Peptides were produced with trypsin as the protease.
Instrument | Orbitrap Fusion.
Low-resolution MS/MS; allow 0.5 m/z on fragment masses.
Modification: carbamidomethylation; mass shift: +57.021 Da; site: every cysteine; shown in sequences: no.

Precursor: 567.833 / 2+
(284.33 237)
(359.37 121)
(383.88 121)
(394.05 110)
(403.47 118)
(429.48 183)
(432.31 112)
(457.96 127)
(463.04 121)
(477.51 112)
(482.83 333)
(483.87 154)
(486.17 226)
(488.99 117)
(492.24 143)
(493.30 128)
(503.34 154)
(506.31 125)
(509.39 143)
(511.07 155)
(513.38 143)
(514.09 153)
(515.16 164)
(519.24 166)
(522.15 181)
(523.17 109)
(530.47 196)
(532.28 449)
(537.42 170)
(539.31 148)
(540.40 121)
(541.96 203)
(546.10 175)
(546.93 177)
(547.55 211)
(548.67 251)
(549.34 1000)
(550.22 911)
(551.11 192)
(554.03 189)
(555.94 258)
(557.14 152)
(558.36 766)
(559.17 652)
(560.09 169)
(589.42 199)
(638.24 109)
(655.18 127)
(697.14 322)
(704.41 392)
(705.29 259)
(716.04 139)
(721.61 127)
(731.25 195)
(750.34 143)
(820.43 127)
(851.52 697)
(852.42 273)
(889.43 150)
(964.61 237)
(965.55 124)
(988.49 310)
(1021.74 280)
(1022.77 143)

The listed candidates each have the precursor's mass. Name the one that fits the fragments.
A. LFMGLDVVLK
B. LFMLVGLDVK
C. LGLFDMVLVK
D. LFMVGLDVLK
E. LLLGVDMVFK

Select C (LGLFDMVLVK).

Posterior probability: 99%
Annotation: 359.37: y3 +LVK, 589.42: y5 +MV, 704.41: y6 +D, 851.52: y7 +F, 964.61: y8 +L, 482.83: y8^2, 1021.74: y9 +G, 284.33: b3 +LGL, 988.49: b9, 558.36: parent-H2O^2, 852.42: y7+i, 965.55: y8+i, 1022.77: y9+i